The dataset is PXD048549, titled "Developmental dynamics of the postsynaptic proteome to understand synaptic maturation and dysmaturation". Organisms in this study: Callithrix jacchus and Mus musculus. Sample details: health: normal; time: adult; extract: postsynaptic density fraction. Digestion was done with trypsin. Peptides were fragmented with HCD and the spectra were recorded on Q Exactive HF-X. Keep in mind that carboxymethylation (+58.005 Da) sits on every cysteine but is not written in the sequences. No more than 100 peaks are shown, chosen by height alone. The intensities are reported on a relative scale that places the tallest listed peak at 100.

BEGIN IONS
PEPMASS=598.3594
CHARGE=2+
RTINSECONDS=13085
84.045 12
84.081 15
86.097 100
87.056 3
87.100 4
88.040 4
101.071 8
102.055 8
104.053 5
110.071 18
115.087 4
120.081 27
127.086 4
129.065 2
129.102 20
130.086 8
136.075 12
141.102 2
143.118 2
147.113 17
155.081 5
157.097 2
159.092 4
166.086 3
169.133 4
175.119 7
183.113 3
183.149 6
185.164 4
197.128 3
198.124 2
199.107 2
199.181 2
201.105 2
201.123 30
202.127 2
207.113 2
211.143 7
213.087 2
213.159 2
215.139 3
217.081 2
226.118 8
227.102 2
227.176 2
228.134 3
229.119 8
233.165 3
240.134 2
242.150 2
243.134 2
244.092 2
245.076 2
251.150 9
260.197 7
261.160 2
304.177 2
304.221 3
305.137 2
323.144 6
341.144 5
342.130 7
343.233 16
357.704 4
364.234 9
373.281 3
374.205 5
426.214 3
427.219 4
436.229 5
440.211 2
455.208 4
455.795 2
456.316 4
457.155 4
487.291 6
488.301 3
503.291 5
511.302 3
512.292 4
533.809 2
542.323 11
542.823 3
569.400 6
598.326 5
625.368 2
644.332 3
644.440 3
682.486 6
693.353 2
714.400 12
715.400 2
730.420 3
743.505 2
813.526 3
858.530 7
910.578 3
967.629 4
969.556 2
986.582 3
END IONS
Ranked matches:
1. DLGPMILLPVK	0.99
Mods: none; Calculated monoisotopic mass: 1194.7046 Da; Error: -0.3 ppm; Share of listed intensity explained: 40%; Bond coverage: 8 of 10; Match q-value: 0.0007; Protein: Microtubule associated protein 6 (MAP6, F6UHV8); Precursor neutral mass: 1194.704 Da
Assigned peaks:
  86.097 immonium L/I
  201.123 a2
  129.102 y1-H2O
  147.113 y1
  343.233 y3
  84.081 immonium K-NH3
  229.119 b2
  130.086 y1-NH3
  569.400 y5
  682.486 y6
  104.053 immonium M
  456.316 y4
  88.040 a1
  87.100 immonium L/I iso1
  813.526 y7
  910.578 y8
  455.795 y8 2+
  202.127 a2 iso1